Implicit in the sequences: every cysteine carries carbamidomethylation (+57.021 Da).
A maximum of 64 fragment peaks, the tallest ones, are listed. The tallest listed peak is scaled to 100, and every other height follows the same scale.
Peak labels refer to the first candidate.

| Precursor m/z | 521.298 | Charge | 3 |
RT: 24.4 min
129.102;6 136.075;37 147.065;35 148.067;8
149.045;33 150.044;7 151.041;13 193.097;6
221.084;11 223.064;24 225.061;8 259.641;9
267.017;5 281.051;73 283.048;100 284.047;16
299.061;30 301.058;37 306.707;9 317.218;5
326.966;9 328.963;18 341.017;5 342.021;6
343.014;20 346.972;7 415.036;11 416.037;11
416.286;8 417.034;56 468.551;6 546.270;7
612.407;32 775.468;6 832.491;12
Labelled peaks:
- y3 +GIK, 317.218
- y4 +V, 416.286
- y6 +PV, 612.407
- y6²⁺, 306.707
- y7 +Y, 775.468
- y8 +G, 832.491
- b5, 546.270
- y1-H2O, 129.102
- Y immonium, 136.075
Top candidate: M(+15.99)KNGVLAGYPVVGIK
Estimated probability: 0.90
Elemental formula: C71H120N18O19S
Calculated mass: 1560.8698 Da
Backbone bonds with an ion: 6 of 14
Precursor neutral mass: 1560.872 Da
Stretches of unproven order: M1-V5, L6-A7, P10-V11, G13-K15

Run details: Metaproteomic analysis of biological traces recovered from historical garments to identify proteins from humans, microbes and other organisms. Thirteen textile samples were analysed. Sample details: material: biological traces on historical clothing; extract: SDS-PAGE single band, trypsin digest. Enzymatic digestion was performed using trypsin. Instrument used: Orbitrap Astral.